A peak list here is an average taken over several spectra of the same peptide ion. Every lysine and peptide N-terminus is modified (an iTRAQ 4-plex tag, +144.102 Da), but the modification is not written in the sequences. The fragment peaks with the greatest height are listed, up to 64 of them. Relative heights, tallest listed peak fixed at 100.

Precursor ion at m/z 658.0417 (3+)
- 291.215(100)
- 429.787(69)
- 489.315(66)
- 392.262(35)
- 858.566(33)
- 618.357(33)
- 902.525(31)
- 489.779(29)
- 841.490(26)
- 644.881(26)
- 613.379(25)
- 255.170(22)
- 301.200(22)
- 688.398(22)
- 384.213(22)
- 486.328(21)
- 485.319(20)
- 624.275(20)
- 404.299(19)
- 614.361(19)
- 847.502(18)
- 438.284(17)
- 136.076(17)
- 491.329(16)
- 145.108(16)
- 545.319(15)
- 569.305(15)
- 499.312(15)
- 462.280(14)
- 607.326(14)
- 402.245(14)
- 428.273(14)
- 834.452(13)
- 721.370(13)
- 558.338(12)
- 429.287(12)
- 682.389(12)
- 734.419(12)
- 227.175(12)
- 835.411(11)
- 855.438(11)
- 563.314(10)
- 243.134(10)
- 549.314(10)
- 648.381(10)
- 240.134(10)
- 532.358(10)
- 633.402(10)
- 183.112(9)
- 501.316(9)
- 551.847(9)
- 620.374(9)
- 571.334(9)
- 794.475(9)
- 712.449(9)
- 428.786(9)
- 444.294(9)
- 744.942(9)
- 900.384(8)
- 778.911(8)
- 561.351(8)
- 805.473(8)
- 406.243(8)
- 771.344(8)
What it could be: {"IINQVEHFLNEVTK": "near certain"}
Mods: only the fixed ones; Elemental formula: C84[13C]6H146N22[15N]2O25; Calculated monoisotopic mass: 1971.1033 Da; Matched intensity: 28%; Residues the ladder does not order: I1-N3
Fragment matches: intact tag (145.11); y1 (291.22); y2 (392.26); b3 (485.32); b7++ (489.78); y3 (491.33); b8++ (563.31); b4 (613.38); y4 (620.37); b5 (712.45); y5 (734.42); b6 (841.49); y6 (847.50)

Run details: Organism: Plasmodium falciparum. Fragmented using HCD.